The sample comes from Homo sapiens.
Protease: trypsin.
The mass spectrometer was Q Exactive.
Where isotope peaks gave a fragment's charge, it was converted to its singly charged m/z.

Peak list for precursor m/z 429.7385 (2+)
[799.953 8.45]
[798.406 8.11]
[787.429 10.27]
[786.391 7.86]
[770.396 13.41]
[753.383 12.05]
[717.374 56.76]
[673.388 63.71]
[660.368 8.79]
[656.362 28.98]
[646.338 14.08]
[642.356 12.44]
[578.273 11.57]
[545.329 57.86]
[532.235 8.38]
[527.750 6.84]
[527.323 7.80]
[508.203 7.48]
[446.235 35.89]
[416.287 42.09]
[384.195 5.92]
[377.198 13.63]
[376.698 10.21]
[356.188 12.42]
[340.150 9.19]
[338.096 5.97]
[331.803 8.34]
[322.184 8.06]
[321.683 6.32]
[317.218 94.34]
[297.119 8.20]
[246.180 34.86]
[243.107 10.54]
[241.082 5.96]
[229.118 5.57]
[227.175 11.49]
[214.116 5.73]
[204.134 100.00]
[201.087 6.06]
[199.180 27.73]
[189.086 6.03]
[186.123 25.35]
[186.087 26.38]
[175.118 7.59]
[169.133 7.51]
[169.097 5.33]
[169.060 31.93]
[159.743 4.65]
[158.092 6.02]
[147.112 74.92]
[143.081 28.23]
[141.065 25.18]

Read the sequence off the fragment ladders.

The neutral mass of the precursor (m/z 429.7385, 2+) is 857.462 Da.

With water plus a proton (19.018) as the starting point, the y ladder from the C-terminus reads:
y1 147.112: +128.094 = K
y2 246.180: +99.068 = V
y3 317.218: +71.038 = A
y4 416.287: +99.069 = V
y5 545.329: +129.042 = E
y6 673.388: +128.059 = Q
y7 787.429: +114.041 = N
Difference between MH+ and the last y ion: 71.04 = A

The peptide comes out as ANQEVAVK, calculated mass 857.461 Da.

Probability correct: 99%
Marked peaks:
- y1, 147.112
- a2, 158.092
- b2-NH3, 169.060
- b2, 186.087
- EV internal, 229.118
- NQ internal, 243.107
- y2, 246.180
- b3-NH3, 297.119
- y3, 317.218
- y4, 416.287
- y5-H2O, 527.323
- y5, 545.329
- y6-NH3, 656.362
- y6, 673.388
- y7-NH3, 770.396
- y7, 787.429